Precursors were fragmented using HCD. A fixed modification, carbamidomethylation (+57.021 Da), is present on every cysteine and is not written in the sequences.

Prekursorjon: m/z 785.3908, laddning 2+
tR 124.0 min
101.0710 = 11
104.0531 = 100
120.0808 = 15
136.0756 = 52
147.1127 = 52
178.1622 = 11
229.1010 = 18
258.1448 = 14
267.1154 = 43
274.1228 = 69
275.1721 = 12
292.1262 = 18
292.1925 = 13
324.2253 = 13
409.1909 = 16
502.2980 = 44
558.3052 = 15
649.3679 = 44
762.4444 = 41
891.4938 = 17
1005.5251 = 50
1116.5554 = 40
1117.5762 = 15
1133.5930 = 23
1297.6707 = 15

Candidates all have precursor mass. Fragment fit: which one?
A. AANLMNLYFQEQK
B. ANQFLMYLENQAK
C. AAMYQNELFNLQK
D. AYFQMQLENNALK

Best fit: C
A count of matched b and y ions gives 2 for A, 1 for B, 9 for C and 1 for D.

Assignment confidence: very high
Fragment ions: [(101.0710, "imm(Q)"), (104.0531, "imm(M)"), (120.0808, "imm(F)"), (136.0756, "imm(Y)"), (147.1127, "y1"), (258.1448, "y2-NH3"), (274.1228, "b3"), (275.1721, "y2"), (502.2980, "y4"), (649.3679, "y5"), (762.4444, "y6"), (891.4938, "y7"), (1005.5251, "y8"), (1116.5554, "y9-NH3"), (1133.5930, "y9")]